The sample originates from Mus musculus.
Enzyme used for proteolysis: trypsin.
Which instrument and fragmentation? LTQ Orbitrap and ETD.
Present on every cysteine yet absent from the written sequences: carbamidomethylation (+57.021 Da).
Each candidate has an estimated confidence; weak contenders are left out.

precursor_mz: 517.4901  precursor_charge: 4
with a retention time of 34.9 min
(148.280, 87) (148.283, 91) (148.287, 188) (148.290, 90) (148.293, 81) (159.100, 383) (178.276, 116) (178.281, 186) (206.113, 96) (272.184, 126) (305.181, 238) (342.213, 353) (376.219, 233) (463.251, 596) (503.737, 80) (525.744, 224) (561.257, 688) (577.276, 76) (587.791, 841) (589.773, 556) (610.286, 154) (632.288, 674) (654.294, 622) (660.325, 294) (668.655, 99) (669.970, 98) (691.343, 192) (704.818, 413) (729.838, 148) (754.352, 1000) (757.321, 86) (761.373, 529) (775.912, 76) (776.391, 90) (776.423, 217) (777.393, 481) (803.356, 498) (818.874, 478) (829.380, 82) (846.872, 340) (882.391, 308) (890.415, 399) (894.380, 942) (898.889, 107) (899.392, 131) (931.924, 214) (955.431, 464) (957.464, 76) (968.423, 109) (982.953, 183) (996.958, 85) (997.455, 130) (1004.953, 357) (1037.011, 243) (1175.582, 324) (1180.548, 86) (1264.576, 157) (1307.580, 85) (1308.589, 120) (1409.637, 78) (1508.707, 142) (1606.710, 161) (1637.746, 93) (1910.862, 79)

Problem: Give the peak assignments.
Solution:
y4 577.276
y6 +TV 777.393
z1 +R 159.100
z2 +L 272.184
z4 +EC 561.257
z5 +V 660.325
z6 +T 761.373
z7 +E 890.415
z9²⁺ +RQ 587.791
z11²⁺ +M[+15.9949]H 729.838
z12²⁺ +M[+15.9949] 803.356
z13²⁺ +S 846.872
z14²⁺ +A 882.391
z15²⁺ +V 931.924
c2 +ST 206.113
c3 +V 305.181
c4 +A 376.219
c5 +S 463.251
c6 +M[+15.9949] 610.286
c7 +M[+15.9949] 757.321
c8 +H 894.380
c9²⁺ +R 525.744
c10²⁺ +Q 589.773
c11 +E 1307.580
c11²⁺ 654.294
c12²⁺ +T 704.818
c13²⁺ +V 754.352
c14²⁺ +E 818.874
c15²⁺ +C 898.889
c16²⁺ +L 955.431
z9+H 1175.582
z12+H 1606.710
c15²⁺+i 899.392
c11+i 1308.589

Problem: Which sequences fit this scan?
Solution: STVASM[+15.9949]M[+15.9949]HRQETVECLR
Certainty: very high, 99%
Could also be: none found

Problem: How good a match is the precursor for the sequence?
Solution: -1.5 ppm, based on a calculated m/z of 517.4909.

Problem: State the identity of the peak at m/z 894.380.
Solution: m/z 894.380 represents c8, namely the first 8 residues (STVASMMH), charge 1+.

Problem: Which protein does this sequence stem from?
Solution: Calcium/calmodulin-dependent protein kinase type II subunit gamma (Camk2g, Q923T9), residues 276 to 292.